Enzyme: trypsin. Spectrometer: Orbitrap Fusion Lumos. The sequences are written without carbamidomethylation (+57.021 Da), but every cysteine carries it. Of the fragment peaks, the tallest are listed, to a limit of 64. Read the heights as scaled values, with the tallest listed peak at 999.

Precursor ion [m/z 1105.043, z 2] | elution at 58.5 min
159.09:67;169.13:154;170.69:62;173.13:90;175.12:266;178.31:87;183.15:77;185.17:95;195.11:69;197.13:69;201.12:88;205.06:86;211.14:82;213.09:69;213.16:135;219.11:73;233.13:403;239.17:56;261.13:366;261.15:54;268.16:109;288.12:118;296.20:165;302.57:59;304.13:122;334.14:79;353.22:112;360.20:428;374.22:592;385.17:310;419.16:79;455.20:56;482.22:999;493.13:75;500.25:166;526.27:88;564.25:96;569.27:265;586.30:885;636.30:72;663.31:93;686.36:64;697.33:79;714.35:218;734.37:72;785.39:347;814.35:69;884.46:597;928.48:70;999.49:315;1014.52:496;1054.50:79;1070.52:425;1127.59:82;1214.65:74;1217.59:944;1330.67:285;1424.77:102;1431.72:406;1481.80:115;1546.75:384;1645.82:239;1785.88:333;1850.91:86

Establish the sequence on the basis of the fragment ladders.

From precursor m/z 1105.043 and charge 2+, the neutral mass comes to 2208.071 Da.

The y-ion series, read from the C-terminus, with a start of 19.018 (water plus a proton):
y1 175.12: +156.10 = R
y3 374.22: +199.10 = a gap that may be A + Q (this step gives no order)
y5 586.30: +212.08 = a gap that may be D + P (this step gives no order)
y6 714.35: +128.05 = Q
y7 785.39: +71.04 = A
y8 884.46: +99.07 = V
y9 999.49: +115.03 = D
y10 1070.52: +71.03 = A
y11 1217.59: +147.07 = F
y12 1330.67: +113.08 = L/I
y13 1431.72: +101.05 = T
y14 1546.75: +115.03 = D
y15 1645.82: +99.07 = V
Subtracting the last y ion from MH+: 563.26 = an unassigned stretch

The b series goes from the N-terminus, and its starting value is a proton (1.007):
b2 261.13: +260.12 = a gap that may be L/I + M(+15.99), or P + Y (this step gives no order)
b3 360.20: +99.07 = V
b5 564.25: +204.05 = a gap that may be G + M(+15.99) (this step gives no order)

Partial sequence: {260.12}V{204.05}VDTLFADVAQ{212.08}{199.10}R. Mass does not tell L from I, so L stands for either.

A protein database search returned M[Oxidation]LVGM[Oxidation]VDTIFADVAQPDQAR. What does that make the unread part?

M[Oxidation]L weighs 260.119, for the gap of 260.12.
GM[Oxidation] weighs 204.057, for the gap of 204.05.
PD weighs 212.080, for the gap of 212.08.
QA weighs 199.096, for the gap of 199.10.
The peptide's calculated mass is 2208.055 Da.

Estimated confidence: highly likely
Fragment annotation: y11 at 1217.59, y5 at 586.30, y8 at 884.46, y3 at 374.22, b3 at 360.20, y10 at 1070.52, y13 at 1431.72, a2 at 233.13, y14 at 1546.75, b2 at 261.13, y7 at 785.39, y17-CH4SO at 1785.88, y9 at 999.49, y12 at 1330.67, y1 at 175.12, y5-NH3 at 569.27, y15 at 1645.82, y6 at 714.35, b5-CH4SO at 500.25, b3-CH4SO at 296.20, internal LV at 213.16, internal VGM[Oxidation] at 304.13, b4-CH4SO at 353.22, b5 at 564.25, internal LV-CO at 185.17, internal GM[Oxidation] at 205.06, y6-NH3 at 697.33, internal GM[Oxidation]VD at 419.16, internal FAD at 334.14, internal FA at 219.11, b9-CH4SO at 928.48, b2-CH4SO at 197.13, internal PD at 213.09